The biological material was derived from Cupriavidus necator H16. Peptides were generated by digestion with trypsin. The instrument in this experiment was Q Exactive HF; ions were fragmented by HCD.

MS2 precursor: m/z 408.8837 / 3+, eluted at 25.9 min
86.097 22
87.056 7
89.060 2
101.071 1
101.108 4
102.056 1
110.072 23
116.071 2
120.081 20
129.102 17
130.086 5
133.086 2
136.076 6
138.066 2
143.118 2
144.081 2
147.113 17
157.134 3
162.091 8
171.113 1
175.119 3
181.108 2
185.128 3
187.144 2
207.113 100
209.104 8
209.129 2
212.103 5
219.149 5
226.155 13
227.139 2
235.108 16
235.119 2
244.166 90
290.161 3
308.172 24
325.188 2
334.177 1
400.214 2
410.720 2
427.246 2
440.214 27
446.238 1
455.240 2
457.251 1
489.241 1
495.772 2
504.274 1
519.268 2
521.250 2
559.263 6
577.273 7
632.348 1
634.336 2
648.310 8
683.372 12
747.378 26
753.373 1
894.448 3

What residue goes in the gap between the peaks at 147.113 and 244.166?
The two peaks differ by 97.053; this matches proline (P), residue mass 97.053.

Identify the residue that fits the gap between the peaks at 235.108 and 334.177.
Observed difference: 99.069. Matching residue: valine (V). Residue mass: 99.068.

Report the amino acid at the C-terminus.
K, lysine.

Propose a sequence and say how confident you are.
SFVAHPNIDPK
Estimated confidence: firm
Alternative assignments: none in contention

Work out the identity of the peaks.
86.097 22 Imm-L/I
87.056 7 Imm-N
89.060 2 n/a
101.071 1 n/a
101.108 4 Imm-K
102.056 1 n/a
110.072 23 Imm-H
116.071 2 n/a
120.081 20 Imm-F
129.102 17 y1-H2O
130.086 5 y1-NH3
133.086 2 n/a
136.076 6 n/a
138.066 2 n/a
143.118 2 VA-CO internal
144.081 2 n/a
147.113 17 y1
157.134 3 n/a
162.091 8 n/a
171.113 1 VA internal
175.119 3 n/a
181.108 2 AH-CO internal
185.128 3 n/a
187.144 2 n/a
207.113 100 a2
209.104 8 AH internal
209.129 2 n/a
212.103 5 PN internal
219.149 5 n/a
226.155 13 y2-H2O
227.139 2 y2-NH3
235.108 16 b2
235.119 2 HP internal
244.166 90 y2
290.161 3 n/a
308.172 24 VAH internal
325.188 2 PNI internal
334.177 1 b3
400.214 2 n/a
410.720 2 y7^2+
427.246 2 n/a
440.214 27 PNID internal
446.238 1 y8^2+
455.240 2 FVAH internal
457.251 1 n/a
489.241 1 n/a
495.772 2 y9^2+
504.274 1 n/a
519.268 2 n/a
521.250 2 n/a
559.263 6 n/a
577.273 7 n/a
632.348 1 n/a
634.336 2 n/a
648.310 8 n/a
683.372 12 y6
747.378 26 n/a
753.373 1 b7
894.448 3 n/a

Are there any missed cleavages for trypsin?
None were missed.

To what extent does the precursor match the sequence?
The theoretical value, m/z 408.8839, yields a relative error of -0.5 ppm.

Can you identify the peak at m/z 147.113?
m/z 147.113 is labelled y1, which refers to the last residue (K), charge 1+.